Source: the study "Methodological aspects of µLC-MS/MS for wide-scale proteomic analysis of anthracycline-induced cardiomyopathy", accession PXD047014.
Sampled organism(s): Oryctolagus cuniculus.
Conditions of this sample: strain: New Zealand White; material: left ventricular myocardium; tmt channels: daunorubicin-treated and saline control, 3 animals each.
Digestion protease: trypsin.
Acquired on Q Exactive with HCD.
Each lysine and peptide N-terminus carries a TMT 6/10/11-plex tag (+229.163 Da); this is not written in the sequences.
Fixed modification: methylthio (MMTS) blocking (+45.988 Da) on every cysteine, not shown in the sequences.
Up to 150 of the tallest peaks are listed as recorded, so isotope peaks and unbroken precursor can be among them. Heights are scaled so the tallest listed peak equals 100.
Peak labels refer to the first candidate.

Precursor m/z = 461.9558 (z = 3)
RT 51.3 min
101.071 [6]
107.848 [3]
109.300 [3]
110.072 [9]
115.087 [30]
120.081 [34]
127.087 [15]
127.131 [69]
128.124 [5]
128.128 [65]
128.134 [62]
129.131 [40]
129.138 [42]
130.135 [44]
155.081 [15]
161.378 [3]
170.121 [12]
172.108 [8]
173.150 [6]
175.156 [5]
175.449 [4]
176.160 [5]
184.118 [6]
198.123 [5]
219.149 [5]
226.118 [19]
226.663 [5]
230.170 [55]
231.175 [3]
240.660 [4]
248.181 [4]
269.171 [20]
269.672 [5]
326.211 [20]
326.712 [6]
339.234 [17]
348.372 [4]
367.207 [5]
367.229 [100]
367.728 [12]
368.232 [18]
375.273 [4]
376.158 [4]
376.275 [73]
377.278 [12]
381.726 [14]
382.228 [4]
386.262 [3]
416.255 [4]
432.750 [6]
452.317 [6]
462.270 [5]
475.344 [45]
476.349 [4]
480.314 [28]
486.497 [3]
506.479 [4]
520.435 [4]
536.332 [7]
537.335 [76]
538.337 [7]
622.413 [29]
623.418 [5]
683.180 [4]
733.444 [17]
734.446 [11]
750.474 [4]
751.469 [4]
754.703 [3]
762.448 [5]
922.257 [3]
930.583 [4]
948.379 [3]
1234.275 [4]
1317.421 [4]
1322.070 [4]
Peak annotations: 376.275 (y_1 +K), 475.344 (y_2 +V), 622.413 (y_3 +F), 750.474 (y_4 +Q), 367.229 (b_1 +H), 184.118 (b_1(2+)), 480.314 (b_2 +L), 240.660 (b_2(2+)), 537.335 (b_3 +G), 269.171 (b_3(2+)), 762.448 (b_5 +PQ), 381.726 (b_5(2+)), 733.444 (y_4-17), 339.234 (a_1), 452.317 (a_2), 127.087 (int GP-28), 155.081 (int GP), 198.123 (int PQ-28), 226.118 (int PQ), 101.071 (imm Q), 110.072 (imm H), 120.081 (imm F), 230.170 (cleaved tag), 127.131 (reporter ion), 128.124 (reporter ion), 128.128 (reporter ion), 128.134 (reporter ion), 129.131 (reporter ion), 129.138 (reporter ion), 130.135 (reporter ion), 231.175 (cleaved tag+i), 269.672 (b_3(2+)+i), 368.232 (b_1+i), 377.278 (y_1+i), 382.228 (b_5(2+)+i), 476.349 (y_2+i), 538.337 (b_3+i), 623.418 (y_3+i), 734.446 (y_4-17+i)
Peptide call: HLGPQFVK, probability 99%
PTMs: only the fixed ones
Calculated monoisotopic mass: 1382.8440 Da
Precursor mass error: +1.1 ppm
Backbone bonds with an ion: 7 of 7
Taxon: Oryctolagus cuniculus
Neutral mass: 1382.846 Da